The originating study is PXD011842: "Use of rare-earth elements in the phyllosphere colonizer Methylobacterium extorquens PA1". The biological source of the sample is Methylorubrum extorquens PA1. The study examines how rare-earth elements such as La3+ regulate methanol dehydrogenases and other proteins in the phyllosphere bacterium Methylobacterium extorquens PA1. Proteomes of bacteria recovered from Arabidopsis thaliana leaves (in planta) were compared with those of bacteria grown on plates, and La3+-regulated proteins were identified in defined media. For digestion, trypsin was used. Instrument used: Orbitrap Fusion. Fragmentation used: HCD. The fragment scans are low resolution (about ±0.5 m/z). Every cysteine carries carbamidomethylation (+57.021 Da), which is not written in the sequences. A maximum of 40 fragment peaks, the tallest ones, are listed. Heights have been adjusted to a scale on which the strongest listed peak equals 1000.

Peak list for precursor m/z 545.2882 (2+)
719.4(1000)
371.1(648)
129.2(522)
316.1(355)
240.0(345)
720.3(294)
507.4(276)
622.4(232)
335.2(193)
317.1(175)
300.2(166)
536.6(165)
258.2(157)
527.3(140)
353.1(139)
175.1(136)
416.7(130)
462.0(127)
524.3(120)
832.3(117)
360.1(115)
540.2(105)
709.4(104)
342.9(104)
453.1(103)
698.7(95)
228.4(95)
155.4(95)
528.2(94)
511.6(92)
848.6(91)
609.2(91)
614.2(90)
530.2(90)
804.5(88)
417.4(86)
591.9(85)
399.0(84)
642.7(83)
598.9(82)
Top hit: EKLPDGFQR
Match probability: 99%
Alternative assignments: none close
PTMs: none | Calculated monoisotopic mass: 1088.5615 Da | Explained intensity: 50% | Backbone bonds with an ion: 5 of 8 | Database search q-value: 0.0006 | Protein match: Acetyl-coenzyme A carboxylase carboxyl transferase subunit beta (accD, A9VWE8) | Location: 244-252 | Protein's organism: Methylorubrum extorquens
Marked peaks:
mz,ion
175.1,y1+
240.0,b2-H2O+
258.2,b2+
353.1,b3-H2O+
371.1,b3+
416.7,y7++
507.4,y4+
536.6,prec-H2O++
622.4,y5+
719.4,y6+
720.3,y6+ isotope
832.3,y7+